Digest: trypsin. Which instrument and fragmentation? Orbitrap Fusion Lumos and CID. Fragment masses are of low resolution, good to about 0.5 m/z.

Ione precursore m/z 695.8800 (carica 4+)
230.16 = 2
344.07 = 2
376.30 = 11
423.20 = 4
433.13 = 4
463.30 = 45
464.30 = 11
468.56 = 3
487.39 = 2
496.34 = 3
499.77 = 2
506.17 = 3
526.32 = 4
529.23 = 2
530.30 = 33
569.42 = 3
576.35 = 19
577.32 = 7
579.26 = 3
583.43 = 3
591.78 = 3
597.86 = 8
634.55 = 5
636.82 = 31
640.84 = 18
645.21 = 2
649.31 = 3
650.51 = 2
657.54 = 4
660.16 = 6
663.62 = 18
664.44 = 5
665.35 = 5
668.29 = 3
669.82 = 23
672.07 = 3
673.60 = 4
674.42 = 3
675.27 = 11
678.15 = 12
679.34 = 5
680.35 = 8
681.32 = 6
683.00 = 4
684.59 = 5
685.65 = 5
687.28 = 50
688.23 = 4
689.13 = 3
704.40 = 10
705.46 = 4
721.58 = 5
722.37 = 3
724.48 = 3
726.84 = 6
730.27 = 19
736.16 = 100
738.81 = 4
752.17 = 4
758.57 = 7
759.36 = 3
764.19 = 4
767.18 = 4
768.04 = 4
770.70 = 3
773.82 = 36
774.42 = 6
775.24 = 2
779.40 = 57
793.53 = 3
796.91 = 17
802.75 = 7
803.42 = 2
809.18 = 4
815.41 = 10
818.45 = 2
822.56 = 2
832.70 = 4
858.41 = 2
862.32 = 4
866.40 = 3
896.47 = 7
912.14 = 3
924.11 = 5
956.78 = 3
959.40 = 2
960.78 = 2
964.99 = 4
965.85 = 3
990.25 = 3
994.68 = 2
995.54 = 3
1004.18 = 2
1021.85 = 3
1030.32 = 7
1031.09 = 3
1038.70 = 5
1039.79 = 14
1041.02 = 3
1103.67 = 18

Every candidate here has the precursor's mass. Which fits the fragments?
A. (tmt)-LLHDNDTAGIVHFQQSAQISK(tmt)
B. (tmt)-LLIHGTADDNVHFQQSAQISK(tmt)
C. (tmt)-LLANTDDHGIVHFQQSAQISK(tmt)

(tmt)-LLIHGTADDNVHFQQSAQISK(tmt), listed as B. Matched b and y ions: 21 for A, 24 for B and 21 for C.

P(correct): 99%
Assigned peaks:
ion	m/z
y1	376.30
y2	463.30
y2+i	464.30
b3	569.42
y3	576.35
y3+i	577.32
b10²⁺	640.84
y4	704.40
y4+i	705.46
b18³⁺	736.16
b19³⁺	773.82